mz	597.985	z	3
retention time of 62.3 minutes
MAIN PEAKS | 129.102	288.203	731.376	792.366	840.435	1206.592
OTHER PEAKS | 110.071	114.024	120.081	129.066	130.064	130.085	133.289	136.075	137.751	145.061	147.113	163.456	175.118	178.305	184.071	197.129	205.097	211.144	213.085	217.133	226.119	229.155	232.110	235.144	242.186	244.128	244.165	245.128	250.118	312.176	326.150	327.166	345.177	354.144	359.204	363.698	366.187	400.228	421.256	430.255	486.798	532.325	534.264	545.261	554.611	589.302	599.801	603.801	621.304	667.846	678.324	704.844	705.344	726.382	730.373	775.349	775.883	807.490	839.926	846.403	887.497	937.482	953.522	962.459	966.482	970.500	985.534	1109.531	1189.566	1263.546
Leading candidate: IKTDKPFGINGSMDLR - high, 99%
Mods: none | Molecular formula: C78H130N22O24S | Explained intensity: 33%
Annotated peaks: 120.081 [F immonium] | 175.118 [y1] | 242.186 [b2] | 288.203 [y2] | 327.166 [internal KTD-H2O] | 345.177 [internal KTD] | 534.264 [y4] | 603.801 [y11²⁺] | 621.304 [y5] | 667.846 [y12²⁺] | 678.324 [y6] | 775.883 [y14²⁺] | 792.366 [y7] | 839.926 [y15²⁺] | 887.497 [b8] | 1109.531 [y10] | 1189.566 [y11-NH3] | 1206.592 [y11]

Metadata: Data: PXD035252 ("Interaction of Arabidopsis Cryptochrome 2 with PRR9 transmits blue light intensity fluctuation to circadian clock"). The sample material stems from Arabidopsis thaliana. Conditions of this sample: genotype: PRR9:PRR9-GFP transgenic; material: seedlings; treatment: blue light 40 µmol m-2 s-1; time: 5 h blue light from ZT0 (ZT5); medium: MS medium with 3% sucrose; extract: GFP-Trap immunoprecipitation of PRR9-GFP, on-bead trypsin digest. Proteins were subjected to digestion with trypsin. Fragmentation: HCD; instrument: Orbitrap Fusion Lumos.